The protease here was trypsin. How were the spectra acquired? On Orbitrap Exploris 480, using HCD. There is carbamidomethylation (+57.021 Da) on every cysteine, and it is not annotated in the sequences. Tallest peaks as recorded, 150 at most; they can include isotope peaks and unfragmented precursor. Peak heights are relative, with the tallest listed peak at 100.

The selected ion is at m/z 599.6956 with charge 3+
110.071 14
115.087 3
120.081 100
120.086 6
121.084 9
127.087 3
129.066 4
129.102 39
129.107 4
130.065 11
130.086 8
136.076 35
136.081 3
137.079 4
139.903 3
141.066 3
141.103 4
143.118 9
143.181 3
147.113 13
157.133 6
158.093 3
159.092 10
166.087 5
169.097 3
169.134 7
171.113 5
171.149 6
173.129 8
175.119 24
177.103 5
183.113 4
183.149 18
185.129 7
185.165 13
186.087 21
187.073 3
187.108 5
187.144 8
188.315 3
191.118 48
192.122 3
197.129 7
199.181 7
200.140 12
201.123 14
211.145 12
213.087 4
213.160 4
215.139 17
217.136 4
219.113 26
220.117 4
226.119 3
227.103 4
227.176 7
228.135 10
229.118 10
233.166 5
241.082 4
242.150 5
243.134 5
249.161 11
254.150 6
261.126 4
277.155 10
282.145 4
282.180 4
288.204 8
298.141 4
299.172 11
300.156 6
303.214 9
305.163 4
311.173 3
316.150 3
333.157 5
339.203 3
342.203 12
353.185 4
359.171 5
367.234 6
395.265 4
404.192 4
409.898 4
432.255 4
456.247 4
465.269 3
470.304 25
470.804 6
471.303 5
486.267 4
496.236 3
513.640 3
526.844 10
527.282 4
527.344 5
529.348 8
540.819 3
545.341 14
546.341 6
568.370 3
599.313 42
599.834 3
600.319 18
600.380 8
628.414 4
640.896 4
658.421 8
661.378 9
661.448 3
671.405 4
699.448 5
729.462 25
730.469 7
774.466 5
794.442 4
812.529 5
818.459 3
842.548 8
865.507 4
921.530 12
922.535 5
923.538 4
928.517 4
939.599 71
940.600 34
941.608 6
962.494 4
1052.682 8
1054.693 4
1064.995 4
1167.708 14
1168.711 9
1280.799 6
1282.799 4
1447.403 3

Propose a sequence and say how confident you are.
AFANLLDLPIAIIEKR, probability 99%

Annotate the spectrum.
175.119 is y(1) | 303.214 is y(2) | 432.255 is y(3) | 545.341 is y(4) | 658.421 is y(5) | 729.462 is y(6) | 842.548 is y(7) | 939.599 is y(8) | 470.304 is y(8) 2+ | 1052.682 is y(9) | 526.844 is y(9) 2+ | 1167.708 is y(10) | 1280.799 is y(11) | 640.896 is y(11) 2+ | 219.113 is b(2) | 404.192 is b(4) | 158.093 is y(1)-NH3 | 191.118 is a(2) | 282.180 is int PIA | 299.172 is int ANL | 333.157 is int FAN | 342.203 is int LLD | 395.265 is int LPIA | 456.247 is int NLLD | 120.081 is imm(F) | 121.084 is imm(F) isotope | 192.122 is a(2) isotope | 220.117 is b(2) isotope | 470.804 is y(8) 2+ isotope | 471.303 is y(8) 2+ 2nd isotope | 527.344 is y(9) 2+ isotope | 546.341 is y(4) isotope | 730.469 is y(6) isotope | 940.600 is y(8) isotope | 941.608 is y(8) 2nd isotope | 1168.711 is y(10) isotope